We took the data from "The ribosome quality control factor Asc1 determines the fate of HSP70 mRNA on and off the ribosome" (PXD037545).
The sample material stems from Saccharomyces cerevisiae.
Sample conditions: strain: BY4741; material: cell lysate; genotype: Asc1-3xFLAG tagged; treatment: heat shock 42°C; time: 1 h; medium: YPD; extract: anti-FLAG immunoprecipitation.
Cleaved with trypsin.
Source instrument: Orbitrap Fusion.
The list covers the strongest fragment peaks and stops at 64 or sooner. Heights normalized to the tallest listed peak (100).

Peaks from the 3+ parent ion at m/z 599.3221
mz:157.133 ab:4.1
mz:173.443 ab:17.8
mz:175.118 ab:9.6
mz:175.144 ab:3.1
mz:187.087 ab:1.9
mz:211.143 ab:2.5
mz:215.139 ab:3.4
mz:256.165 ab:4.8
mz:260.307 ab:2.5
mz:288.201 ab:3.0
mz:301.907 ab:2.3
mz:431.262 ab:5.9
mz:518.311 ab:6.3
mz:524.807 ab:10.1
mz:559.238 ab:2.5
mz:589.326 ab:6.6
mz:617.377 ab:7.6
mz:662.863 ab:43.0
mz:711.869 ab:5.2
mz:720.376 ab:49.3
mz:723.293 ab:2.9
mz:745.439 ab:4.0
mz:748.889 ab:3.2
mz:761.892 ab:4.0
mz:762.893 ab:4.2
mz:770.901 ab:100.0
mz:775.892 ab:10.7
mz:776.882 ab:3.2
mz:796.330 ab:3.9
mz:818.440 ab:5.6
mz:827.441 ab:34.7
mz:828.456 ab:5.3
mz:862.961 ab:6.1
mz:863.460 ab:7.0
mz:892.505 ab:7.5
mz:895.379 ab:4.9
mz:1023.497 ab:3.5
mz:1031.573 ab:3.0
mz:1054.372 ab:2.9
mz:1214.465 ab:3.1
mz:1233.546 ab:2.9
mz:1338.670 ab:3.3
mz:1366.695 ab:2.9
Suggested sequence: AALTDFERFQVMVLR, secure
Modified residues: none
Molecular formula: C81H130N22O22S
Cleavages seen: 13 of 14
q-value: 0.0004
Observed mass: 1794.944 Da
Order not fixed by the main ion series: M12-V13
Explained peaks:
- y1, 175.12
- y2, 288.20
- y4, 518.31
- y5, 617.38
- y6, 745.44
- y7, 892.51
- y8^2+, 524.81
- y9^2+, 589.33
- y10^2+, 662.86
- y11^2+, 720.38
- y12^2+, 770.90
- y13^2+, 827.44
- y14^2+, 862.96
- b3, 256.17
- y8-NH3, 1031.57
- y11-NH3^2+, 711.87
- y12-H2O^2+, 761.89
- y13-H2O^2+, 818.44
- internal LT, 215.14
- y14^2+ M+1, 863.46